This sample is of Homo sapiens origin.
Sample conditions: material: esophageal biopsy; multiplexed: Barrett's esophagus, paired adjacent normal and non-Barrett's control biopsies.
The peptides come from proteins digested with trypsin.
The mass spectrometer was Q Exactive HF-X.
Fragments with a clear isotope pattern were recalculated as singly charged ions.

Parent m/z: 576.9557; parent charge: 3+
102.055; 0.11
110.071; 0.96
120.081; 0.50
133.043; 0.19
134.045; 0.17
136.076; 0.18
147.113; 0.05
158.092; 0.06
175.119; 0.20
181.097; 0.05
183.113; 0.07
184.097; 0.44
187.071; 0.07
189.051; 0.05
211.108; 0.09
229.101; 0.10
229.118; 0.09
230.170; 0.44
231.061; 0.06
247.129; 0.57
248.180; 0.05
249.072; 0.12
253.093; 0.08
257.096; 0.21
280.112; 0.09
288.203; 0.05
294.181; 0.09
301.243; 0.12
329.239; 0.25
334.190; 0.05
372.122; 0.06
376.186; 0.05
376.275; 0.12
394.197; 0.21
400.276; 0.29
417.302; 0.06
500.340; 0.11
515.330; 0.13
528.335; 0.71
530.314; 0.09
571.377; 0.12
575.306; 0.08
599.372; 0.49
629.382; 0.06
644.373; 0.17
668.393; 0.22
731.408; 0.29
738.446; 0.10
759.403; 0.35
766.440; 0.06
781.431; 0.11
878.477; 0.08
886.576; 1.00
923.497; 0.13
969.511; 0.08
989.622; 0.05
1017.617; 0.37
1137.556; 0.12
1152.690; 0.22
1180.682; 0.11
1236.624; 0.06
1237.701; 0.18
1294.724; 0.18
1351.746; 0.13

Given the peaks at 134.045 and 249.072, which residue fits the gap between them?
Gap of 115.027 observed, consistent with residue mass 115.027 for aspartate (D).

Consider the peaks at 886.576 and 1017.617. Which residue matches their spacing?
Gap: 131.041 | Match: methionine (M) | Residue mass: 131.040

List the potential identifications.
1) (+229.16)-K(+229.16)LADMYGGGEDD: high, 99%

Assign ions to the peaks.
b4 (886.58), whole tag (230.17), b5 (1017.62), a6 (1152.69), b8 (1294.72), b7 (1237.70), Y immonium (136.08), y1 (134.05), b9 (1351.75), y2 (249.07), E immonium (102.06), b6 (1180.68), y2-18 (231.06), a5 (989.62)

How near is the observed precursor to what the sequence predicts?
Computed m/z 576.9553, giving +0.6 ppm error.

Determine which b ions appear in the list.
b4, b5, b6, b7, b8 and b9.

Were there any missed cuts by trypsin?
1 in total, after K1.

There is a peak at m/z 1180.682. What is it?
m/z 1180.682: b6, the first 6 residues (KLADMY), charge 1+.